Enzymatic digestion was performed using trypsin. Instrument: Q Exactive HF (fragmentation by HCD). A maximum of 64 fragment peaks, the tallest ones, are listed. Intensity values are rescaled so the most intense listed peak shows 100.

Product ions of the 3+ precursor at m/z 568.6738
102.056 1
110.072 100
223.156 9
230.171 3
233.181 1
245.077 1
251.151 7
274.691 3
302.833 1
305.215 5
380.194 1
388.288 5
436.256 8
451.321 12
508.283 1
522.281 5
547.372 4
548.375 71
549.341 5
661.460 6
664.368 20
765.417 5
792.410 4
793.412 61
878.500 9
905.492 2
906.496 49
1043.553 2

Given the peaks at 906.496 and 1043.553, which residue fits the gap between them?
They sit 137.057 apart, and that matches histidine (H) (residue mass 137.059).

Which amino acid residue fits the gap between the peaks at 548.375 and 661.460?
The gap comes to 113.085. The residue that fits is leucine or isoleucine (L/I), residue mass 113.084.

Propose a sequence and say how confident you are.
[+304.2071]-MIDELHLPK[+304.2071]
Conf.: 0.99
Competing matches: none

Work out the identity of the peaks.
102.056,immonium E
110.072,immonium H
223.156,int. LH-CO
245.077,int. DE
251.151,int. LH
274.691,y2^2
305.215,intact tag
380.194,int. ELH
436.256,b1
451.321,y1
522.281,b6^2
548.375,y2
549.341,b2
661.460,y3
664.368,b3
765.417,a4
793.412,b4
878.500,a5
906.496,b5
1043.553,b6

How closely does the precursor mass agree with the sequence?
That is an error of +3.4 ppm, since the calculated m/z is 568.6718.

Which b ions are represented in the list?
b1, b2, b3, b4, b5 and b6.

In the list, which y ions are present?
y1, y2 and y3.